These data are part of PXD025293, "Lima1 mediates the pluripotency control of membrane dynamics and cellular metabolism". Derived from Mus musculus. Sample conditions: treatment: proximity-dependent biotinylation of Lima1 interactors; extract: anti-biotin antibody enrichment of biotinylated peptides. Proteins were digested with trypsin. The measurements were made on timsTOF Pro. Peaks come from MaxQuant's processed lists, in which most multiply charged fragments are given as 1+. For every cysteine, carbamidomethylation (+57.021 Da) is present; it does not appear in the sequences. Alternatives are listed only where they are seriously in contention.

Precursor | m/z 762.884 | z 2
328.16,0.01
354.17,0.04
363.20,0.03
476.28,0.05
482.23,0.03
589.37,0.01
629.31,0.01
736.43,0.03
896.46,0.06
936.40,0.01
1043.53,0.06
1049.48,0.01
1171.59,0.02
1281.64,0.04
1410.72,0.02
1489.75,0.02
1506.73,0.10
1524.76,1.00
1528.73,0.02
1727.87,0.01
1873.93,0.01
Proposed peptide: PGAQQFCFLLSTR, probability 99%
Calculated monoisotopic mass: 1523.7555 Da
Backbone bonds with an ion: 7 of 12
Cleavage: one end was not made by the enzyme
Residues whose order the peaks leave open: P1-Q4, S11-R13
Matched peaks: 363.20 y3; 476.28 y4; 589.37 y5; 736.43 y6; 896.46 y7; 1043.53 y8; 1171.59 y9; 354.17 b4; 482.23 b5; 936.40 b8; 1049.48 b9; 1281.64 y10-H2O; 1524.76 p; 328.16 int AQQ